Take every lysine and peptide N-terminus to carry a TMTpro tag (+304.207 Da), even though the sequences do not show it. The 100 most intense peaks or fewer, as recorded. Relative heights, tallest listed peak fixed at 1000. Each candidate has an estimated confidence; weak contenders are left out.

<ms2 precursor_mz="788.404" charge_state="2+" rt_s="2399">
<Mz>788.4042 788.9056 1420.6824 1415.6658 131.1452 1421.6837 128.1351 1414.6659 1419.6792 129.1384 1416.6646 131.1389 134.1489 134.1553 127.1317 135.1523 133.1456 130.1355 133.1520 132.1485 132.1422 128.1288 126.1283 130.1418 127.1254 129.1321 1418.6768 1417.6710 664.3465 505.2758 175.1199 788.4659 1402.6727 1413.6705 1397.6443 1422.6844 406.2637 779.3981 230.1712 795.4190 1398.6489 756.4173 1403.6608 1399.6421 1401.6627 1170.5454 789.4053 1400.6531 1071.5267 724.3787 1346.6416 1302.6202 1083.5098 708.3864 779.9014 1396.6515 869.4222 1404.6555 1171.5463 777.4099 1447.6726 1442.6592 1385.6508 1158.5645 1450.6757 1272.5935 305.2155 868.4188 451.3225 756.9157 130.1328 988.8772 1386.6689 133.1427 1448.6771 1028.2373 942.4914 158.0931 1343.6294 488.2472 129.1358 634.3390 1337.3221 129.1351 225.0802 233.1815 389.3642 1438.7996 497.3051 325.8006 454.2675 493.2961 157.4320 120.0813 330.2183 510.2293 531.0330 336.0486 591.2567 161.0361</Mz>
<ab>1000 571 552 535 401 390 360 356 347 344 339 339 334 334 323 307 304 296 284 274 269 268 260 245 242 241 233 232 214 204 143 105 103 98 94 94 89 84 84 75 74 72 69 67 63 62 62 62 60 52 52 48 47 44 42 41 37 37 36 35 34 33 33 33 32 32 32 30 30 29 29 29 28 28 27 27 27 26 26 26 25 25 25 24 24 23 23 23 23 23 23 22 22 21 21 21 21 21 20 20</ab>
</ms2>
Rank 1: TSSQSFESGSVR
Match probability: 0.99
Mods: only the fixed ones
Intensity explained: 62%
Bond coverage: 9 of 11
Source protein: Peptide-N(4)-(N-acetyl-beta-glucosaminyl)asparagine amidase (Ngly1, Q9JI78)
Species: Mus musculus
Peak identities: 120.0813 (F immonium), 126.1283 (reporter ion), 127.1254 (reporter ion), 127.1317 (reporter ion), 128.1288 (reporter ion), 128.1351 (reporter ion), 129.1321 (reporter ion), 129.1351 (reporter ion), 129.1358 (reporter ion), 129.1384 (reporter ion), 130.1328 (reporter ion), 130.1355 (reporter ion), 130.1418 (reporter ion), 131.1389 (reporter ion), 131.1452 (reporter ion), 132.1422 (reporter ion), 132.1485 (reporter ion), 133.1427 (reporter ion), 133.1456 (reporter ion), 133.1520 (reporter ion), 134.1489 (reporter ion), 134.1553 (reporter ion), 135.1523 (reporter ion), 158.0931 (y1-17), 175.1199 (y1), 305.2155 (cleaved tag), 406.2637 (b1), 488.2472 (y5-17), 493.2961 (b2), 505.2758 (y5), 708.3864 (b4), 777.4099 (b5-18), 779.3981 (p-18(2+)), 779.9014 (p-18(2+) isotope), 788.4042 (p(2+)), 788.9056 (p(2+) isotope), 789.4053 (p(2+) 2nd isotope), 795.4190 (b5), 868.4188 (y8), 942.4914 (b6), 1071.5267 (b7), 1083.5098 (y10), 1158.5645 (b8), 1170.5454 (y11), 1171.5463 (y11 isotope), 1302.6202 (b10)

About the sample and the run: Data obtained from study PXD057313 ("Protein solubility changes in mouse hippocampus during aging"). Organism: Mus musculus. Sample conditions: run type: fraction series; material: hippocampus; fraction: 27. Digestion of the proteins employed trypsin. Instrument: Orbitrap Exploris 480; fragmentation: HCD.